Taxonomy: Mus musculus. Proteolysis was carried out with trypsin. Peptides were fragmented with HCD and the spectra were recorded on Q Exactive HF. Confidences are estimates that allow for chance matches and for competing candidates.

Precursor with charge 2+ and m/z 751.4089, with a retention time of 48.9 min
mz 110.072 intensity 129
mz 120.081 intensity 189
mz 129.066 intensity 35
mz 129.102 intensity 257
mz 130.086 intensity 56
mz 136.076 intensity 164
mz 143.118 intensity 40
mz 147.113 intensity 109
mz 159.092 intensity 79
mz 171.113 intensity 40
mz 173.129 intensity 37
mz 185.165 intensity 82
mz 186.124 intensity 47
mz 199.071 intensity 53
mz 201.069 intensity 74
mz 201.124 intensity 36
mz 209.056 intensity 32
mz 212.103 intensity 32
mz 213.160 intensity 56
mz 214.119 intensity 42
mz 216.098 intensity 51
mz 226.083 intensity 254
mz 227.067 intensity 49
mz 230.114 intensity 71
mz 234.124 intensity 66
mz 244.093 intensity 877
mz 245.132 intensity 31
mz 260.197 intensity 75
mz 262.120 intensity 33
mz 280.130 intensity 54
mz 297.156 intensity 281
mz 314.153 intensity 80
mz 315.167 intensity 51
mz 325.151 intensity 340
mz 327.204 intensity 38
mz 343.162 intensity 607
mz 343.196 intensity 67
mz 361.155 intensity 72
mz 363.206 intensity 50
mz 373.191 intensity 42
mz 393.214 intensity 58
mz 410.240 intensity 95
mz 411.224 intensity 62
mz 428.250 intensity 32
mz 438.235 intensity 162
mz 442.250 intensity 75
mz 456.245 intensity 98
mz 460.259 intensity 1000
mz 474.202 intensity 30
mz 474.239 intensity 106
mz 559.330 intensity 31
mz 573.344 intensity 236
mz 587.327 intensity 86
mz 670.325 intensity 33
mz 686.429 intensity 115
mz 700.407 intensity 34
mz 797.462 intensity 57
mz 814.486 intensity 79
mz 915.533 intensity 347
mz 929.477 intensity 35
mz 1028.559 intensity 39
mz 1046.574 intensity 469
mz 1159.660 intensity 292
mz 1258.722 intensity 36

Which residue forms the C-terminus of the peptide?
K (lysine).

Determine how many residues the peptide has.
A total of 13 residues.

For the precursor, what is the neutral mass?
1500.803 Da, found by subtracting 1.00728 from the m/z and multiplying the difference by 2.

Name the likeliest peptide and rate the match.
ENVIMTQILPCIK
Probability correct: 99%
Also possible: none

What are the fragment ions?
y1-H2O at 129.102, y1-NH3 at 130.086, y1 at 147.113, int(VI-CO) at 185.165, int(NV-CO) at 186.124, int(PC) at 201.069, int(TQ-H2O) at 212.103, int(VI) at 213.160, int(NV) at 214.119, a2 at 216.098, b2-H2O at 226.083, b2-NH3 at 227.067, int(TQ) at 230.114, b2 at 244.093, int(IM) at 245.132, y2 at 260.197, int(LPC) at 314.153, a3 at 315.167, b3-H2O at 325.151, int(NVI) at 327.204, b3 at 343.162, int(TQI) at 343.196, int(MTQ) at 361.155, y3 at 363.206, a4 at 428.250, b4-H2O at 438.235, y4-H2O at 442.250, b4 at 456.245, y4 at 460.259, int(IMTQ) at 474.239, y5 at 573.344, b6-H2O at 670.325, y6 at 686.429, y7-NH3 at 797.462, y7 at 814.486, y8 at 915.533, b8 at 929.477, y9-H2O at 1028.559, y9 at 1046.574, y10 at 1159.660, y11 at 1258.722

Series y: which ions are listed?
y1, y2, y3, y4, y5, y6, y7, y8, y9, y10 and y11.

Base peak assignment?
That peak, m/z 460.259, is y4: the last 4 residues (PCIK), charge 1+.